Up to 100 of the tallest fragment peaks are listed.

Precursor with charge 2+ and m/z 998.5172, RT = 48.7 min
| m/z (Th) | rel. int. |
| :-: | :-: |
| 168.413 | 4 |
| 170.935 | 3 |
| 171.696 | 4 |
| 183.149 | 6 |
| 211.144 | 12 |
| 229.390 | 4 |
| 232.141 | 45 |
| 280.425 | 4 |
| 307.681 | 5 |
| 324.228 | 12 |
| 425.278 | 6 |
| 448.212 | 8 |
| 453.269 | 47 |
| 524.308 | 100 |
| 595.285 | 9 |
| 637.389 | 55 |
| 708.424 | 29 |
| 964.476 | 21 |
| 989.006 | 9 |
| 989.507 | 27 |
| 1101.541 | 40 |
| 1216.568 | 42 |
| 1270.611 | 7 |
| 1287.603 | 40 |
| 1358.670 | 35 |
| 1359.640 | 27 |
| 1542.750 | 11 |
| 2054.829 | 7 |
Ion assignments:
y2: 232.141
y4: 448.212
y5: 595.285
y8: 964.476
parent-H2O²⁺: 989.507
y9: 1101.541
Candidates:
1. (+42.01)-LGLEALAANHQQLFTDGR (high, 90%)
PTMs: acetylation on the N-terminus; Calculated mass: 1995.0174 Da; Mass error: +1.2 ppm; Intensity explained: 24%; Bond coverage: 5 of 17; Protein: Tyrosine--tRNA ligase, mitochondrial (YARS2, Q9Y2Z4); Residues: 146-163; Residues the ladder does not order: L1-N9, Q11-L13, T15-D16, G17-R18

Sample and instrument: Sample species: Homo sapiens. Protease used: trypsin. Fragmentation | HCD.